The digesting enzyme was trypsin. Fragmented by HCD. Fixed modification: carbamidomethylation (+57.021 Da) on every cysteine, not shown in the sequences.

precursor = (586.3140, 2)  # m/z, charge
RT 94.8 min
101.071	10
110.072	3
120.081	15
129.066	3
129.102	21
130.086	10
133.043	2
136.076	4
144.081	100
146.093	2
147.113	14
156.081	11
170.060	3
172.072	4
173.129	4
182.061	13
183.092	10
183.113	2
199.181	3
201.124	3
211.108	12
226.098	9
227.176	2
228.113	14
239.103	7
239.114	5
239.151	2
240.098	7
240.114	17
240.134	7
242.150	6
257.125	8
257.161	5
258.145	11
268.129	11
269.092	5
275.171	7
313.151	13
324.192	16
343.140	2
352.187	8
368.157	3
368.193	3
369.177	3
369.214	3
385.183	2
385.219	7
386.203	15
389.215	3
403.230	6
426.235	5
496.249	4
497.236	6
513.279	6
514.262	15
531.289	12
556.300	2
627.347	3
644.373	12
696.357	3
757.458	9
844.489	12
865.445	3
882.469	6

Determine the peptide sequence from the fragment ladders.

The 2+ precursor at m/z 586.3140 corresponds to a neutral mass of 1170.613 Da.

y series, read from the C-terminus, beginning at water plus a proton (19.018):
y1 147.113: +128.095 = K
y2 275.171: +128.058 = Q
y3 403.230: +128.059 = Q
y4 531.289: +128.059 = Q
Whole peptide (MH+) minus the last y ion: 640.33 = an unread stretch

b ladder, read from the N-terminal end, beginning with a proton (1.007):
b2 257.161: +256.154 = possibly K + Q (order not shown)
b3 385.219: +128.058 = Q
b4 513.279: +128.060 = Q

b 513.279 plus y 531.289 differs from the neutral mass plus two protons by 128.06 = Q

The steps fix {256.154}QQQQQQK, where a mass stands for residues that they leave open.

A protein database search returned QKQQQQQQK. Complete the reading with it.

QK weighs 256.154, for the gap of 256.154.
Calculated mass 1170.611 Da; observed 1170.613 Da.

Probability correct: 0.99
Fragment ions: 101.071 (a1) | 129.102 (y1-H2O) | 130.086 (y1-NH3) | 147.113 (y1) | 239.151 (b2-H2O) | 240.134 (b2-NH3) | 257.161 (b2) | 258.145 (y2-NH3) | 275.171 (y2) | 368.193 (b3-NH3) | 385.183 (internal QQQ) | 385.219 (b3) | 386.203 (y3-NH3) | 403.230 (y3) | 496.249 (b4-NH3) | 513.279 (b4) | 514.262 (y4-NH3) | 531.289 (y4)